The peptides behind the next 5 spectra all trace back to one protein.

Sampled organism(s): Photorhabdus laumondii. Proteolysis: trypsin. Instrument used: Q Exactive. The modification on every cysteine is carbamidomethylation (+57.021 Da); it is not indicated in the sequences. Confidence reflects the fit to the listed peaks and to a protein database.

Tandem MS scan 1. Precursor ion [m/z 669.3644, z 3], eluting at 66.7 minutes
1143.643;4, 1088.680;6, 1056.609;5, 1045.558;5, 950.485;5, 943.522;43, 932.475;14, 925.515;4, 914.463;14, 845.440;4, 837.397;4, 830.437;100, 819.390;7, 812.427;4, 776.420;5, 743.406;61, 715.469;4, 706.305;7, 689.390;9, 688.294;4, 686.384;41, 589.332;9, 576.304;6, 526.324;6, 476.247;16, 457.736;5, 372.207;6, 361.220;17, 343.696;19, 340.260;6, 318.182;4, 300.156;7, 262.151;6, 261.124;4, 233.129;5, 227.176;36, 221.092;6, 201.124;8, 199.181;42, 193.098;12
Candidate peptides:
1) IIIADYSSSILSGPLDVSR (almost certain)
Matched peaks: 262.15 -> y2 +SR | 361.22 -> y3 +V | 476.25 -> y4 +D | 589.33 -> y5 +L | 686.38 -> y6 +P | 343.70 -> y6++ | 743.41 -> y7 +G | 372.21 -> y7++ | 830.44 -> y8 +S | 943.52 -> y9 +L | 1056.61 -> y10 +I | 1143.64 -> y11 +S | 227.18 -> b2 +II | 340.26 -> b3 +I | 526.32 -> b5 +AD | 689.39 -> b6 +Y | 776.42 -> b7 +S | 950.49 -> b9 +SS | 812.43 -> y8-H2O | 925.52 -> y9-H2O | 845.44 -> b8-H2O | 932.48 -> b9-H2O | 1045.56 -> b10-H2O | 199.18 -> a2 | 201.12 -> int. SI | 300.16 -> int. IAD

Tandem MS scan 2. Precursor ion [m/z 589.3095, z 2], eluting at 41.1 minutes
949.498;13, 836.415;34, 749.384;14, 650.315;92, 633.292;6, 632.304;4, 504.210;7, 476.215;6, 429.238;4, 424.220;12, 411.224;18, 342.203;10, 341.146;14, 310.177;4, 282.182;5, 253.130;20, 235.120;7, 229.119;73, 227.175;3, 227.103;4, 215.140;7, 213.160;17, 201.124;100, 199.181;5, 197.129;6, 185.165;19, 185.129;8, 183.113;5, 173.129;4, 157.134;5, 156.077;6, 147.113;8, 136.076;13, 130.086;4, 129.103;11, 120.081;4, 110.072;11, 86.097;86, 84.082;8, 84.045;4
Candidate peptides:
1) DLLSVPENYK (almost certain)
Matched peaks: 147.11 -> y1 +K | 310.18 -> y2 +Y | 424.22 -> y3 +N | 650.32 -> y5 +PE | 749.38 -> y6 +V | 836.42 -> y7 +S | 949.50 -> y8 +L | 229.12 -> b2 +DL | 342.20 -> b3 +L | 429.24 -> b4 +S | 129.10 -> y1-H2O | 130.09 -> y1-NH3 | 632.30 -> y5-H2O | 633.29 -> y5-NH3 | 411.22 -> b4-H2O | 201.12 -> a2 | 197.13 -> int. VP | 199.18 -> int. LL-CO | 227.10 -> int. PE | 227.18 -> int. LL | 341.15 -> int. PEN | 504.21 -> int. PENY | 84.05 -> imm. E-H2O | 84.08 -> imm. K-NH3 | 86.10 -> imm. L/I | 136.08 -> imm. Y

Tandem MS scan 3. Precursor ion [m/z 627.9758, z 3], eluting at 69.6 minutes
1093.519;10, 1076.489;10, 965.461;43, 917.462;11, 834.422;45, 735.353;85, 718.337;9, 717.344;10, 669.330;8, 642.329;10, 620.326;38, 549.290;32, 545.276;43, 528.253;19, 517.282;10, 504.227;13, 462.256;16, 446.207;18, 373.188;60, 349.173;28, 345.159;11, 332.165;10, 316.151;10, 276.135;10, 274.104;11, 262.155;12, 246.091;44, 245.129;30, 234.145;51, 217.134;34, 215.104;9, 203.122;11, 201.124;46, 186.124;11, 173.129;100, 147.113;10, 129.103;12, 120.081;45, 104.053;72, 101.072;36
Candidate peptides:
1) SLMNVPFQMVDASLDSK (almost certain)
Matched peaks: 147.11 -> y1 +K | 234.15 -> y2 +S | 349.17 -> y3 +D | 462.26 -> y4 +L | 549.29 -> y5 +S | 620.33 -> y6 +A | 735.35 -> y7 +D | 834.42 -> y8 +V | 965.46 -> y9 +M | 1093.52 -> y10 +Q | 669.33 -> y12++ +PF | 201.12 -> b2 +SL | 332.17 -> b3 +M | 446.21 -> b4 +N | 545.28 -> b5 +V | 642.33 -> b6 +P | 917.46 -> b8 +FQ | 129.10 -> y1-H2O | 717.34 -> y7-H2O | 1076.49 -> y10-NH3 | 528.25 -> b5-NH3 | 173.13 -> a2 | 517.28 -> a5 | 215.10 -> int. VD | 217.13 -> int. LM-CO | 245.13 -> int. LM | 246.09 -> int. MN | 274.10 -> int. DAS | 276.14 -> int. FQ | 316.15 -> int. SLD | 345.16 -> int. MNV | 373.19 -> int. PFQ | 504.23 -> int. PFQM | 101.07 -> imm. Q | 104.05 -> imm. M | 120.08 -> imm. F | 718.34 -> y7-H2O M+1

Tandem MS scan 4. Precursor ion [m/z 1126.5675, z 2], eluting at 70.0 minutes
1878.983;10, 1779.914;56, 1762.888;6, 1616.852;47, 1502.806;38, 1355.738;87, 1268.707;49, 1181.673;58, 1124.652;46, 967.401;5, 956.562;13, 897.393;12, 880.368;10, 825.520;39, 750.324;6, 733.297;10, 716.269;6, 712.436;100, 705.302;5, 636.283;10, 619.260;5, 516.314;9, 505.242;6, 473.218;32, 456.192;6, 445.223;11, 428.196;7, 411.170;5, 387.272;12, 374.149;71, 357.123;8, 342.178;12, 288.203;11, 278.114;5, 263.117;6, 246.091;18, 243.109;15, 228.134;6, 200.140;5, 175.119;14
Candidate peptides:
1) MNQVYNFSSGPAMLPVEVLR (almost certain)
Matched peaks: 175.12 -> y1 +R | 288.20 -> y2 +L | 387.27 -> y3 +V | 516.31 -> y4 +E | 712.44 -> y6 +PV | 825.52 -> y7 +L | 956.56 -> y8 +M | 1124.65 -> y10 +PA | 1181.67 -> y11 +G | 1268.71 -> y12 +S | 1355.74 -> y13 +S | 1502.81 -> y14 +F | 1616.85 -> y15 +N | 1779.91 -> y16 +Y | 1878.98 -> y17 +V | 246.09 -> b2 +MN | 374.15 -> b3 +Q | 473.22 -> b4 +V | 636.28 -> b5 +Y | 750.32 -> b6 +N | 897.39 -> b7 +F | 1762.89 -> y16-NH3 | 357.12 -> b3-NH3 | 456.19 -> b4-NH3 | 619.26 -> b5-NH3 | 733.30 -> b6-NH3 | 880.37 -> b7-NH3 | 967.40 -> b8-NH3 | 445.22 -> a4 | 200.14 -> int. QV-CO | 228.13 -> int. QV | 243.11 -> int. NQ | 278.11 -> int. YN | 342.18 -> int. NQV | 505.24 -> int. NQVY

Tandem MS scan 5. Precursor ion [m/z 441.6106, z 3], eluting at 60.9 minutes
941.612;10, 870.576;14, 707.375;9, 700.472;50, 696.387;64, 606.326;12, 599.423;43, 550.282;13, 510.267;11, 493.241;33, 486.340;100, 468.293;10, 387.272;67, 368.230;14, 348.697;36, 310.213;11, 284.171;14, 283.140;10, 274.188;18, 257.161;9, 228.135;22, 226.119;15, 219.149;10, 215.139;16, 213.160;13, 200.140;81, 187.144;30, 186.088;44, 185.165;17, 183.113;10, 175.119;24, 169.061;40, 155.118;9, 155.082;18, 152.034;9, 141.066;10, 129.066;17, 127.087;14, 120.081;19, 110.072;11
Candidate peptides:
1) NIGPAGITLVIVR (almost certain)
Matched peaks: 175.12 -> y1 +R | 274.19 -> y2 +V | 387.27 -> y3 +I | 486.34 -> y4 +V | 599.42 -> y5 +L | 700.47 -> y6 +T | 870.58 -> y8 +GI | 941.61 -> y9 +A | 228.14 -> b2 +NI | 510.27 -> b6 | 493.24 -> b6-NH3 | 606.33 -> b7-NH3 | 707.38 -> b8-NH3 | 200.14 -> a2 | 257.16 -> a3 | 127.09 -> int. GP-CO | 129.07 -> int. AG | 155.08 -> int. GP | 185.17 -> int. LV-CO | 187.14 -> int. IT-CO | 213.16 -> int. LV | 215.14 -> int. IT | 226.12 -> int. GPA | 283.14 -> int. GPAG

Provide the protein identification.
Phosphoserine aminotransferase (serC, Q7N6D6).

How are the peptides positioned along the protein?
MNQVYNFSSGPAMLPVEVLR (1-20), DLLSVPENYK (59-68), IIIADYSSSILSGPLDVSR (170-188), NIGPAGITLVIVR (199-211), SLMNVPFQMVDASLDSK (296-312).

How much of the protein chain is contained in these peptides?
Covered residues: 79/362 (22%).